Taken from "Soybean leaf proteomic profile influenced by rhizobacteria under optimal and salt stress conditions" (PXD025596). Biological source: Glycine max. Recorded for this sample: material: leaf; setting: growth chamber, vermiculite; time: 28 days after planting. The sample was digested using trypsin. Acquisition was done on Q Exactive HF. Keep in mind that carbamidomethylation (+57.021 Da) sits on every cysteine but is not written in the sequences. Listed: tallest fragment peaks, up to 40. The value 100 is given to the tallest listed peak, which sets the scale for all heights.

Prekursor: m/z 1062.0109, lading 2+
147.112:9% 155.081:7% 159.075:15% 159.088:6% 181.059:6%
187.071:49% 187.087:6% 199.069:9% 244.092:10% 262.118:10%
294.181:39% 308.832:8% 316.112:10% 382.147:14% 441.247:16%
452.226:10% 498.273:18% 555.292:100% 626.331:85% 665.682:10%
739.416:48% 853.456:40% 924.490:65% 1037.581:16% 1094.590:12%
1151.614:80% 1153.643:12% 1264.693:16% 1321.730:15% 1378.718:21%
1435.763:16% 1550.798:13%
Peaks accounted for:
y(1): 147.112
y(2): 294.181
y(3): 441.247
y(4): 498.273
y(5): 555.292
y(6): 626.331
y(7): 739.416
y(8): 853.456
y(9): 924.490
y(10): 1037.581
y(11): 1094.590
y(12): 1151.614
y(13): 1264.693
y(14): 1321.730
y(16): 1435.763
b(2): 187.071
b(3): 316.112
a(2): 159.075
GGF internal: 262.118
Sequence: GEESGGGGGGGGLGGLANLAGGFFK [firm, 99%]
Formula: C91H139N27O32; Error: -0.3 ppm; Intensity explained: 83%; Protein: Nodulin-related protein 1 (LOC100804187, I1NDJ4); Protein positions: 100-124; Measured neutral mass: 2122.007 Da; Stretches of unproven order: G1-E2, S4-G9